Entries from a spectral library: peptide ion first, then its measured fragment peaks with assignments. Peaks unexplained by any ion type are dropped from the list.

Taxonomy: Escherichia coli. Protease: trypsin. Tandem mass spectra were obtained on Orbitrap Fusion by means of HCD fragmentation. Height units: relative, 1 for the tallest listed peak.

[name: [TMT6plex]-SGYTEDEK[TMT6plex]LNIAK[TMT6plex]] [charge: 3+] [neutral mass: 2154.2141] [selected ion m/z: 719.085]
> 317.208 0.25 b1,
> 374.229 0.19 b2,
> 376.281 0.98 y1,
> 447.318 0.69 y2,
> 509.297 0.17 a3,
> 537.292 0.22 b3,
> 560.402 0.26 y3,
> 572.900 0.43 y6(2+),
> 637.421 1.00 y7(2+),
> 638.340 0.17 b4,
> 674.445 0.41 y4,
> 684.861 0.43 b8(2+),
> 694.934 0.17 y8(2+),
> 713.079 0.39 prec-H2O(3+),
> 741.403 0.29 b9(2+),
> 767.382 0.22 b5,
> 787.529 0.29 y5,
> 798.425 0.81 b10(2+),
> 809.980 0.21 y10(2+),
> 854.414 0.28 a6,
> 854.966 0.24 b11(2+),
> 882.408 0.88 b6,
> 890.484 0.29 b12(2+),
> 920.018 0.21 y12(2+),
> 1011.452 0.22 b7
//
Estimated confidence: 99%

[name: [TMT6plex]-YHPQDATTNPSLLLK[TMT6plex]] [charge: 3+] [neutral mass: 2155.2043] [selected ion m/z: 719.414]
> 110.071 0.20 immonium H,
> 167.081 0.08 int(PS-H2O),
> 185.092 0.13 int(PS),
> 226.118 0.09 int(PQ),
> 280.165 0.12 int(PSL-H2O),
> 298.176 0.13 int(PSL),
> 341.145 0.18 int(PQD),
> 365.245 0.07 a1,
> 376.282 0.86 y1,
> 378.208 0.20 b4(2+),
> 393.240 0.30 b1,
> 412.182 0.07 int(PQDA),
> 435.722 0.65 b5(2+),
> 471.240 0.43 b6(2+),
> 489.366 0.85 y2,
> 502.303 0.20 a2,
> 512.759 0.28 b7-H2O(2+),
> 513.260 0.29 b7-H2O(2+) iso1,
> 521.764 0.07 b7(2+),
> 522.266 0.09 b7(2+) iso1,
> 530.298 1.00 b2,
> 563.282 0.14 b8-H2O(2+),
> 602.450 0.65 y3,
> 620.305 0.12 b9-H2O(2+),
> 629.309 0.16 b9(2+),
> 629.811 0.19 b9(2+) iso1,
> 712.847 0.14 b11-NH3(2+),
> 715.534 0.33 y4,
> 755.408 0.08 b4,
> 802.565 0.22 y5,
> 870.436 0.14 b5,
> 899.618 0.56 y6,
> 941.472 0.10 b6,
> 1257.610 0.15 b9
//
Estimated confidence: 99%

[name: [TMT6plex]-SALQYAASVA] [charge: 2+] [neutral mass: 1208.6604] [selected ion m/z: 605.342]
> 136.075 0.48 immonium Y,
> 159.076 0.02 int(AS),
> 159.112 0.09 int(SV-CO),
> 187.107 0.05 int(SV),
> 189.123 0.06 y2,
> 207.112 0.04 int(YA-CO),
> 212.102 0.08 int(AAS-H2O),
> 230.113 0.02 int(AAS),
> 235.107 0.06 int(YA),
> 388.245 0.10 b2,
> 473.334 0.03 a3,
> 501.329 0.27 b3,
> 601.393 0.06 a4,
> 629.387 1.00 b4,
> 764.456 0.05 a5,
> 775.423 0.03 b5-NH3,
> 792.451 0.40 b5,
> 835.491 0.02 a6,
> 846.462 0.02 b6-NH3,
> 863.487 0.16 b6,
> 934.525 0.07 b7,
> 1003.545 0.26 b8-H2O,
> 1021.556 0.03 b8
//
Estimated confidence: 99%

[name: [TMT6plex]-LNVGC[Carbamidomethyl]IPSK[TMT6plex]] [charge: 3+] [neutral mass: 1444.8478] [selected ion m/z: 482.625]
> 133.043 0.15 immonium C(cam),
> 280.687 0.25 y3(2+),
> 343.260 0.14 b1,
> 376.281 0.58 y1,
> 457.303 0.45 b2,
> 463.314 0.50 y2,
> 528.376 0.12 a3,
> 543.303 0.29 y8-H2O(2+),
> 556.372 0.23 b3,
> 560.366 1.00 y3,
> 613.393 0.51 b4,
> 745.428 0.36 a5,
> 773.422 0.45 b5
//
Estimated confidence: 99%

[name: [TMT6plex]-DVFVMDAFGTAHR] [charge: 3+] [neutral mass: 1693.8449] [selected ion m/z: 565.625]
> 110.071 0.33 immonium H,
> 120.081 1.00 immonium F,
> 158.092 0.08 y1-NH3,
> 159.076 0.05 int(GT),
> 175.119 0.36 y1,
> 247.074 0.16 int(MD),
> 295.151 0.07 y2-NH3,
> 312.178 0.07 y2,
> 383.214 0.06 y3,
> 477.250 0.06 int(VFVM),
> 484.262 0.09 y4,
> 541.284 0.43 y5,
> 563.345 0.08 a3,
> 591.340 0.65 b3,
> 688.352 0.16 y6,
> 690.408 0.47 b4,
> 759.390 0.10 y7,
> 874.416 0.08 y8,
> 936.478 0.13 b6
//
Estimated confidence: 99%